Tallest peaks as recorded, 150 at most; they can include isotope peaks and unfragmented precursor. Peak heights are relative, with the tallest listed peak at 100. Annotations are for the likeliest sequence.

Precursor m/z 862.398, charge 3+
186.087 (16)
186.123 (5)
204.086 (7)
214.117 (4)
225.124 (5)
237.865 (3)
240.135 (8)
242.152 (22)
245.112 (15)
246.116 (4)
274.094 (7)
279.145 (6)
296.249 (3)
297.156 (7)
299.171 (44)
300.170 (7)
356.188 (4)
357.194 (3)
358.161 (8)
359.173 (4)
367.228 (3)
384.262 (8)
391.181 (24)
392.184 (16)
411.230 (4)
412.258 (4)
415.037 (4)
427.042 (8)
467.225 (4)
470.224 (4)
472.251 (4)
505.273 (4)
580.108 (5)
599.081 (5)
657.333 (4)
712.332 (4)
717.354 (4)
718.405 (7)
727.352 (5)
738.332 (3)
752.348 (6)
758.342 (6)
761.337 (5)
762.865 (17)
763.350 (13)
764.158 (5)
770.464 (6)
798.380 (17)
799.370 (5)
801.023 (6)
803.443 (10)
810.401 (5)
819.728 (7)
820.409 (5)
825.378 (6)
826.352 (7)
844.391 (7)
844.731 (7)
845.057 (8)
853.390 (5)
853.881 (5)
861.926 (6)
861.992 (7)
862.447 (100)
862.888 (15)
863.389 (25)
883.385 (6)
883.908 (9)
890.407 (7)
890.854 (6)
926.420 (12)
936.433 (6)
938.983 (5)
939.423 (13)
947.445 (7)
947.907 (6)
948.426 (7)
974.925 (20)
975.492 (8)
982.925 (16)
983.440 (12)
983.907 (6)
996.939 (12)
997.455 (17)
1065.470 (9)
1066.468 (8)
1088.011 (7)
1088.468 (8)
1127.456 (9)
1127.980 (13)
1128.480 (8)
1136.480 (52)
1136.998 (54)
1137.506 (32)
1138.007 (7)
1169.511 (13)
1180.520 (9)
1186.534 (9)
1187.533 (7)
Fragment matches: b2 = 186.087, b3-NH3 = 297.156, internal-PMK = 357.194, b4 = 411.230, internal-PMKNVS = 657.333, y7 = 752.348, y14-H2O^2 = 758.342, b15^2 = 825.378, y9 = 936.433, y17^2 = 939.423, b18^2 = 982.925, b18^2 13C = 983.440, y10 = 1065.470, y10 13C = 1066.468, y20^2 = 1088.011, y21-H2O^2 = 1127.456, y21-NH3^2 = 1127.980, y21-NH3^2 13C = 1128.480, y21^2 = 1136.480, y21^2 13C = 1136.998, y21^2 13C2 = 1137.506, y21^2 13C3 = 1138.007, y11 = 1180.520
Potential peptides:
1. GQKPPLSTENSHEDESPMKNVSSS | 90%
Calculated mass: 2584.1711 Da
Bonds covered: 9 of 23
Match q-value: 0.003
Neutral mass: 2584.172 Da
Stretches of unproven order: G1-Q2, P5-S7, T8-E13, S16-P17, K19-S24

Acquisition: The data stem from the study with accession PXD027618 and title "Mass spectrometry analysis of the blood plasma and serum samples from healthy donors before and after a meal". The biological source of the sample is Homo sapiens. Recorded for this sample: material: blood serum; clinical group: healthy; extract: endogenous peptides (below 10 kDa ultrafiltrate, C18 desalted). Prep note: protease digestion skipped. Spectra were acquired on Q Exactive HF.